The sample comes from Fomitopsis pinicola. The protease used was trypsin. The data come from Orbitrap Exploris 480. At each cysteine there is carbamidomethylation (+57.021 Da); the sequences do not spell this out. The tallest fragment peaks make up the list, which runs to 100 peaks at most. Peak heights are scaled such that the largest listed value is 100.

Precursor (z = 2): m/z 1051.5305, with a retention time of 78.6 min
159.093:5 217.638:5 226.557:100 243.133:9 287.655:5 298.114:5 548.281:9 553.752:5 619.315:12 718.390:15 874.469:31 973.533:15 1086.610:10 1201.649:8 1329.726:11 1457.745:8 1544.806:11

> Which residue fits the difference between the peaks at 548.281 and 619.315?
Here the gap is 71.034, a match for alanine (A) with its residue mass of 71.037.

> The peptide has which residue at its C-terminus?
The residue is arginine (R).

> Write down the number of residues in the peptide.
The peptide is 20 residues long.

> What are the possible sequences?
#1 IEEWSQQDLVGVVAGTGTGR, 99%

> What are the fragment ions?
mz,ion
159.093,immonium W
243.133,b2
548.281,y6
619.315,y7
718.390,y8
874.469,y10
973.533,y11
1086.610,y12
1201.649,y13
1329.726,y14
1457.745,y15
1544.806,y16

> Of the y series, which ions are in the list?
y6, y7, y8, y10, y11, y12, y13, y14, y15 and y16.